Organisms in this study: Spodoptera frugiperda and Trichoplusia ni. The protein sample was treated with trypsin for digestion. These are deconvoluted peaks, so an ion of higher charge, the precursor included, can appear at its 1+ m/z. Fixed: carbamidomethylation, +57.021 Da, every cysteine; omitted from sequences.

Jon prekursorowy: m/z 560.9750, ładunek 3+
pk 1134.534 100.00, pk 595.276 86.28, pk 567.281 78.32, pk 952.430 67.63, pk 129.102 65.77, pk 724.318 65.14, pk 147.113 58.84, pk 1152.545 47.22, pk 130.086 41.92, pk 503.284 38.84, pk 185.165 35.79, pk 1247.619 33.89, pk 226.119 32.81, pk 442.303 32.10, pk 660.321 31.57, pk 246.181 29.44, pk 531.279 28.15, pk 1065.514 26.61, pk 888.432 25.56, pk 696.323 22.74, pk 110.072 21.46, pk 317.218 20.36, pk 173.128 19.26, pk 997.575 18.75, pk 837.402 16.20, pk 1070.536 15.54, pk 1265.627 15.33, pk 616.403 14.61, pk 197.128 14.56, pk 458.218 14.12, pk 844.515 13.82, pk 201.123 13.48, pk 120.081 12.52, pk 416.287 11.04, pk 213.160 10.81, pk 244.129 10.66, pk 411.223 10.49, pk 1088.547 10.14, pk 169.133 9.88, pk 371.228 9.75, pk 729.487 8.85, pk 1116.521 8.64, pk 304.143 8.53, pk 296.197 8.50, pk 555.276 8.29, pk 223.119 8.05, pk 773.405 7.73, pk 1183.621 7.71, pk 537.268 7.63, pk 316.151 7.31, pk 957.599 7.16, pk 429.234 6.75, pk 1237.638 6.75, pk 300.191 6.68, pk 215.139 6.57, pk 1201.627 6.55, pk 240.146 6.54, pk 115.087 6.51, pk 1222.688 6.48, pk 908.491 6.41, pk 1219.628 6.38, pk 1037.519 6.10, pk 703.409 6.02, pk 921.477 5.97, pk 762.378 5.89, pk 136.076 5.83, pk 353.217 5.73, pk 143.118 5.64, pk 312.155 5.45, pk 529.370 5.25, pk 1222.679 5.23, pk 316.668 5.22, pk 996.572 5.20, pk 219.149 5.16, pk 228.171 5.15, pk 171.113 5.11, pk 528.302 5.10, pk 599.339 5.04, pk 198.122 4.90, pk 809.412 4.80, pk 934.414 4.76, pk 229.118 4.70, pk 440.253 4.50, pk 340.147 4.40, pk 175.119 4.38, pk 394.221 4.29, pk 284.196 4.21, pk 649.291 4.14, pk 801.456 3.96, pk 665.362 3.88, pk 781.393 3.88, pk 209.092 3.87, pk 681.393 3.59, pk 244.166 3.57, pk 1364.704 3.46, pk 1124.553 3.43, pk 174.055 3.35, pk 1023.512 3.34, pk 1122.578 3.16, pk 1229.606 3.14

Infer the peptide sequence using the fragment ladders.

Precursor m/z = 560.9750, charge = 3+, neutral mass = 1679.903 Da.

y series (read from the C-terminus; start 19.018, water plus a proton):
y1 147.113: +128.095 = K
y2 246.181: +99.068 = V
y3 317.218: +71.037 = A
y4 416.287: +99.069 = V
y5 529.370: +113.083 = L/I
y6 616.403: +87.033 = S
y7 729.487: +113.084 = L/I
y8 844.515: +115.028 = D
y9 957.599: +113.084 = L/I
How far from the last y ion to MH+? 723.31 = an unresolved gap

In the b series, reading runs from the N-terminus and begins at a proton (1.007):
b2 304.143: +303.136 = a mass that would fit M(+15.99) + R
b4 458.218: +154.075 = a mass that would fit G + P
b5 595.276: +137.058 = H
b6 724.318: +129.042 = E
b7 837.402: +113.084 = L/I
b8 952.430: +115.028 = D
b9 1065.514: +113.084 = L/I
b10 1152.545: +87.031 = S
b11 1265.627: +113.082 = L/I
b12 1364.704: +99.077 = V
What is left from the last b ion to MH+ less water: 298.20 = an unresolved gap

The steps fix {303.136}{154.075}HELDLSLVAVK, where a mass stands for residues that they leave open. L is written for L/I.

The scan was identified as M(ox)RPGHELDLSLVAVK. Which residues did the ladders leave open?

303.136: M(ox)R, 303.137 by calculation
154.075: PG, 154.074 by calculation
Total: 1679.903 Da calculated, 1679.903 Da from the precursor.

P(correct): 99%
Ions assigned:
mz,ion
147.11,y1+
246.18,y2+
317.22,y3+
416.29,y4+
529.37,y5+
616.40,y6+
729.49,y7+
844.52,y8+
957.60,y9+
304.14,b2+
458.22,b4+
595.28,b5+
724.32,b6+
837.40,b7+
952.43,b8+
1065.51,b9+
1152.55,b10+
1265.63,b11+
1364.70,b12+
129.10,y1-H2O+
130.09,y1-NH3+
228.17,y2-H2O+
300.19,y3-NH3+
240.15,b2-CH4SO+
394.22,b4-CH4SO+
531.28,b5-CH4SO+
660.32,b6-CH4SO+
773.41,b7-CH4SO+
888.43,b8-CH4SO+
934.41,b8-H2O+
1088.55,b10-CH4SO+
1134.53,b10-H2O+
1201.63,b11-CH4SO+
1247.62,b11-H2O+
567.28,a5+
696.32,a6+
809.41,a7+
1037.52,a9+
1124.55,a10+
1237.64,a11+
143.12,int VA-CO
171.11,int VA
173.13,int LS-CO
185.17,int LV-CO
201.12,int LS
213.16,int LV
229.12,int LD
284.20,int LVA
316.15,int DLS
371.23,int SLVA
429.23,int LDLS
649.29,int PGHELD
110.07,imm. H